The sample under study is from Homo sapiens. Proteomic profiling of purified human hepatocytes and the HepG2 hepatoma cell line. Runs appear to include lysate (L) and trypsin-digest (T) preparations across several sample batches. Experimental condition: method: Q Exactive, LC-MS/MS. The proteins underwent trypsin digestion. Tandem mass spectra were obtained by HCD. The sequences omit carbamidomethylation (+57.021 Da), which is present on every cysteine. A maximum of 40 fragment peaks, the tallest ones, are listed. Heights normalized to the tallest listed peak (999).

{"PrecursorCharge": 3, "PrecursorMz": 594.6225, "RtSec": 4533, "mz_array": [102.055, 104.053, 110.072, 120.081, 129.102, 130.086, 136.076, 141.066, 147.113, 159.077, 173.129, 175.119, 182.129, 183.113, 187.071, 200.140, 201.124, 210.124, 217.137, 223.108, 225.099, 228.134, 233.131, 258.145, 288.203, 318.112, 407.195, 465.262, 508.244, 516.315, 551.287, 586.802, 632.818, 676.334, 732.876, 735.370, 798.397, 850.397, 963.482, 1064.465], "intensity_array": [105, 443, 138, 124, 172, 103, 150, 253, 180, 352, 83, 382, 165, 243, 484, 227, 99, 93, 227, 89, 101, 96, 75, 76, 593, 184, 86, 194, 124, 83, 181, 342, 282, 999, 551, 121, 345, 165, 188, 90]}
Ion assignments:
676.334: y11(2+)
288.203: y2
732.876: y12(2+)
187.071: b2
104.053: M immonium
175.119: y1
159.077: a2
798.397: y13(2+)
632.818: y10(2+)
183.113: internal LS-18
465.262: y7(2+)
318.112: b3
551.287: y9(2+)
136.076: Y immonium
102.055: E immonium
201.124: internal LS
516.315: y4
173.129: internal LS-28
Proposed sequence: GEMLSYGDRQEVEIR
Estimated confidence: firm
Competing matches: n/a
Modifications: none; Molecular formula: C74H120N22O27S; Precursor error: +2.4 ppm; Explained intensity: 64%; Bond coverage: 9 of 14; Order not shown by the fragments: G1-E2, G7-D8, R9-E11, V12-E13